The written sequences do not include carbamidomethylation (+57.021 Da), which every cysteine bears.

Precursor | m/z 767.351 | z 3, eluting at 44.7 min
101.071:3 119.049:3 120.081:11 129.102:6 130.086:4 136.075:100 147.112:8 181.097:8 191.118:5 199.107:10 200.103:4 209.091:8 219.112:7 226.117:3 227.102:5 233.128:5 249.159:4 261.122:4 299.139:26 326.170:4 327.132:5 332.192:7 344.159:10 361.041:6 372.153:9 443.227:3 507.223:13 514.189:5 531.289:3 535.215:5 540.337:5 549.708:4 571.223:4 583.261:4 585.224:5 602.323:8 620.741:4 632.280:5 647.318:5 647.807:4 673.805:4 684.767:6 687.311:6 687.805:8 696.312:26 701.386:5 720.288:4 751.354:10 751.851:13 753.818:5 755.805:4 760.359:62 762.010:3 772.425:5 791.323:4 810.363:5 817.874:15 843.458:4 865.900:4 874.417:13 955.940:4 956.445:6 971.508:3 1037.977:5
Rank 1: EPYYLDPEAAAAGAAAVAAQGQK with a calcium ion in place of two protons (+37.947 Da); the site is not settled
Estimated confidence: 90%
Observed mass: 2299.031 Da
Assigned peaks:
101.071 3 imm Q
119.049 3 n/a
120.081 11 n/a
129.102 6 y1-H2O
130.086 4 y1-NH3
136.075 100 imm Y
147.112 8 y1
181.097 8 n/a
191.118 5 n/a
199.107 10 a2
200.103 4 internal AQ
209.091 8 b2-H2O
219.112 7 n/a
226.117 3 n/a
227.102 5 b2
233.128 5 internal PY-CO
249.159 4 n/a
261.122 4 internal PY
299.139 26 internal YY-CO
326.170 4 internal LDP
327.132 5 internal YY
332.192 7 y3
344.159 10 n/a
361.041 6 n/a
372.153 9 b3-H2O
443.227 3 y4-NH3
507.223 13 n/a
514.189 5 n/a
531.289 3 y5
535.215 5 b4-H2O
540.337 5 n/a
549.708 4 n/a
571.223 4 n/a
583.261 4 n/a
585.224 5 n/a
602.323 8 y6
620.741 4 n/a
632.280 5 n/a
647.318 5 n/a
647.807 4 n/a
673.805 4 n/a
684.767 6 n/a
687.311 6 n/a
687.805 8 n/a
696.312 26 n/a
701.386 5 y7
720.288 4 n/a
751.354 10 y17-H2O^2+
751.851 13 y17-NH3^2+
753.818 5 n/a
755.805 4 n/a
760.359 62 y17^2+
762.010 3 n/a
772.425 5 y8
791.323 4 n/a
810.363 5 n/a
817.874 15 y18^2+
843.458 4 y9
865.900 4 y19-NH3^2+
874.417 13 y19^2+
955.940 4 y20^2+
956.445 6 y20^2+ 13C
971.508 3 y11
1037.977 5 n/a

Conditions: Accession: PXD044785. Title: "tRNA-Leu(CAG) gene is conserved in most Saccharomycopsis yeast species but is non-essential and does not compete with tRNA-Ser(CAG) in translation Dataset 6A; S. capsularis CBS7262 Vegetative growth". The sample derives from Saccharomycopsis capsularis. The sample: strain: CBS7262; material: cells; time: vegetative growth, 3 days; medium: YPD agar. Proteins were proteolysed with trypsin. Peptides were fragmented with HCD and the spectra were recorded on Q Exactive.